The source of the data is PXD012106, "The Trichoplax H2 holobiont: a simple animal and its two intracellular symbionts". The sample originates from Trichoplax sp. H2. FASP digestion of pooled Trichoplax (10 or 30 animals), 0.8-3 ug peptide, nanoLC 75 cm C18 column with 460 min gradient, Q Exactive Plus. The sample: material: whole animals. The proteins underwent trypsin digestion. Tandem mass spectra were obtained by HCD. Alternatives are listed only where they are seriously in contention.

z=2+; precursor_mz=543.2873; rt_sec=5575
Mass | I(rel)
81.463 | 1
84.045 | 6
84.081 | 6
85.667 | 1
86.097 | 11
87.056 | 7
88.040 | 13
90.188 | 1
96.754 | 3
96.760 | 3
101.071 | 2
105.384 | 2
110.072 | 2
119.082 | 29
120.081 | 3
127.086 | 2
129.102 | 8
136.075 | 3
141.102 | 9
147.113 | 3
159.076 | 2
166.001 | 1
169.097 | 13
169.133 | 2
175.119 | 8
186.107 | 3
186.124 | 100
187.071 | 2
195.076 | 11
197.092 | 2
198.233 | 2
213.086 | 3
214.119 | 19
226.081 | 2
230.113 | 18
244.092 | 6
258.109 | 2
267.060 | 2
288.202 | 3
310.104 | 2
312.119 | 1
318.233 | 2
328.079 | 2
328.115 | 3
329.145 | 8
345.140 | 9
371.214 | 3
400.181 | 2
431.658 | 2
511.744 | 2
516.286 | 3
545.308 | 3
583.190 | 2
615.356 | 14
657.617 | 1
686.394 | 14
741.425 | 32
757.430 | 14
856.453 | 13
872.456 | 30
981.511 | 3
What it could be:
1. NVDAAVNNLR | very strong, 99%
Modified residues: none; Chemical formula: C44H76N16O16; Share of listed intensity explained: 53%; Protein match: Dehydrogenase/reductase SDR family member 4 (TRIADDRAFT_37528, B3RV42); Location: 44-53; Observed mass: 1084.560 Da; Stretches of unproven order: N1-V2
Labelled peaks:
  86.097 imm. L/I
  87.056 a(1)
  88.040 imm. D
  159.076 int. DA-28
  175.119 y(1)
  186.124 a(2)
  187.071 int. DA
  197.092 b(2)-17
  214.119 b(2)
  258.109 int. DAA
  288.202 y(2)
  312.119 b(3)-17
  329.145 b(3)
  400.181 b(4)
  516.286 y(4)
  615.356 y(5)
  686.394 y(6)
  757.430 y(7)
  872.456 y(8)